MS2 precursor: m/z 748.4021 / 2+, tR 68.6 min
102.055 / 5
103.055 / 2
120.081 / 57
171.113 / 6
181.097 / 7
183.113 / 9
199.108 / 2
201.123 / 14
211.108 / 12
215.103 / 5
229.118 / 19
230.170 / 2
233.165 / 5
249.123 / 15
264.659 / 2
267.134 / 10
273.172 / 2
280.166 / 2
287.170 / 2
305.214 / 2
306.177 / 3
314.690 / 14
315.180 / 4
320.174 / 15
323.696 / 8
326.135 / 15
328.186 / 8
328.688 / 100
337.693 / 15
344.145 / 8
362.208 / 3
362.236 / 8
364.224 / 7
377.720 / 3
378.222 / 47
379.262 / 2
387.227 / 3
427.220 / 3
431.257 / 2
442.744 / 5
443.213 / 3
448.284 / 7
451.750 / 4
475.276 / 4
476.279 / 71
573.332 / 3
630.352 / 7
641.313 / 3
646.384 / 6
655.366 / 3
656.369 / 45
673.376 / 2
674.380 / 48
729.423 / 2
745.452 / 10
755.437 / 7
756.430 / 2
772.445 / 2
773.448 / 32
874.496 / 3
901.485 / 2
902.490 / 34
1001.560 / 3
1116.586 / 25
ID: (tmtpro)-GNPTVEVDLFT
Chance of being right: 99%
Chemical formula: C61[13C]7H107N13[15N]2O22
Calculated mass: 1494.7891 Da
Mass error: +0.4 ppm
Share of listed intensity explained: 65%
Source protein: Alpha-enolase (ENO1, P06733)
Protein positions: 16-26
Organism: Homo sapiens
Observed mass: 1494.790 Da
Marked peaks: 267.134: y2; 362.236: b1; 476.279: b2; 573.332: b3; 674.380: b4; 773.448: b5; 902.490: b6; 1001.560: b7; 1116.586: b8; 102.055: y1-H2O; 249.123: y2-H2O; 362.208: y3-H2O; 656.369: b4-H2O; 755.437: b5-H2O; 448.284: a2; 646.384: a4; 745.452: a5; 874.496: a6; 171.113: internal-PT-CO; 181.097: internal-PT-H2O; 183.113: internal-TV-H2O; 199.108: internal-PT; 201.123: internal-TV; 211.108: internal-VE-H2O; 215.103: internal-VD; 229.118: internal-VE; 326.135: internal-EVD-H2O; 328.186: internal-VEV; 344.145: internal-EVD; 427.220: internal-PTVE; 443.213: internal-VEVD; 641.313: internal-PTVEVD; 120.081: immonium F; 305.214: cleaved tag

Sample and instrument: This sample is of Homo sapiens origin. Conditions of this sample: strain: PC3; fraction: 5. Digestion protease: trypsin. Measured on Q Exactive (HCD).